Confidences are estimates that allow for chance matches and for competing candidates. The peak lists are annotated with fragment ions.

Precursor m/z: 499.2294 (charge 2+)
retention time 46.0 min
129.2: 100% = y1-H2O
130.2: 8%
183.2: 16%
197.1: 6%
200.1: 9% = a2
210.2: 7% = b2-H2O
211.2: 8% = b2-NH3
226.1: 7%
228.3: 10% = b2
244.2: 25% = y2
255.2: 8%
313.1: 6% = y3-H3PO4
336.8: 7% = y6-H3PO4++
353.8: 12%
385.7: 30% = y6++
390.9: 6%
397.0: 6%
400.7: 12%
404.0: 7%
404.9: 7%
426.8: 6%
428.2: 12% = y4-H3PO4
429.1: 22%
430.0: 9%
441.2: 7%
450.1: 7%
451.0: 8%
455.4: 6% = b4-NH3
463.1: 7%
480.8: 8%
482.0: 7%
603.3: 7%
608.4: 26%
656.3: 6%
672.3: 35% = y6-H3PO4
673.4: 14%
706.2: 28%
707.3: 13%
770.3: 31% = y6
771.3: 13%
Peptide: KVPM[Oxidation]DS[Phospho]PK 99%
PTMs: oxidation on M4 and phosphorylation on S6 | Elemental formula: C39H69N10O16PS | Bonds covered: 2 of 7 | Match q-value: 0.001 | From protein: Myosin tail region-interacting protein MTI1 (BBC1, P47068) | Position in protein: 153-160 | Measured neutral mass: 996.444 Da

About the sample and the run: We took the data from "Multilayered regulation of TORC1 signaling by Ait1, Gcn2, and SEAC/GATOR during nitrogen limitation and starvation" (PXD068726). The sample was prepared from Saccharomyces cerevisiae. Digestion protease: trypsin. The mass spectrometer used for acquisition was Orbitrap Fusion Lumos. Fragments were measured at unit resolution, so match them within 0.5 m/z.